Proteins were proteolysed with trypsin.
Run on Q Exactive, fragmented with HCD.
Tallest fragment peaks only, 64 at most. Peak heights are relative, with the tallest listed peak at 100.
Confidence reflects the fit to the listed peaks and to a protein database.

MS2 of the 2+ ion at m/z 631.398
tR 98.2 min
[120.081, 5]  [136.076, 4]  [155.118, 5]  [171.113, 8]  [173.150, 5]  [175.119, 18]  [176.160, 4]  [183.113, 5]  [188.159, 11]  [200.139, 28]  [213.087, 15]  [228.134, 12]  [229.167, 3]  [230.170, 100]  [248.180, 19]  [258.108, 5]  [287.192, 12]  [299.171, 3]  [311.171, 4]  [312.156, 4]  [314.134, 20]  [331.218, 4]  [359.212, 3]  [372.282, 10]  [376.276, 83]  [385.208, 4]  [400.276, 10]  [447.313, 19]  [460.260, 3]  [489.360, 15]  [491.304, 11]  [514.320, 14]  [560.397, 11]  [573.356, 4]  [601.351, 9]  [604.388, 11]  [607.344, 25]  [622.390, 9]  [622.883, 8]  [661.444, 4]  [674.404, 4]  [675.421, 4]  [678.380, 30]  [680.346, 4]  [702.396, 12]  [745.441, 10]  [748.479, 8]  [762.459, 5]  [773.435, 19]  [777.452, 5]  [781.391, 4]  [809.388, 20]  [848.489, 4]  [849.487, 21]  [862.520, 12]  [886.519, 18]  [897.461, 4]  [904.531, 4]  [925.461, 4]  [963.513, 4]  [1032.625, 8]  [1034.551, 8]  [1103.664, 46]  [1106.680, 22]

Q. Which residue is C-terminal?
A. Lysine, K.

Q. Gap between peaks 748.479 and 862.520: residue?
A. Between the peaks lies a gap of 114.041, matching asparagine (N), for which the residue mass is 114.043.

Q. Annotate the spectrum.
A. 376.276 (y_1 +K(tmt)); 489.360 (y_2 +L); 560.397 (y_3 +A); 661.444 (y_4 +T); 748.479 (y_5 +S); 862.520 (y_6 +N); 287.192 (b_1 +(tmt)-G); 400.276 (b_2 +L); 514.320 (b_3 +N); 601.351 (b_4 +S); 702.396 (b_5 +T); 773.435 (b_6 +A); 886.519 (b_7 +L); 372.282 (a_2); 573.356 (a_4); 674.404 (a_5); 745.441 (a_6); 622.390 (p-18^2); 622.883 (p-17^2); 230.170 (tag ion)

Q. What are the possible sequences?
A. (tmt)-GLNSTALK(tmt)
Match confidence: 99%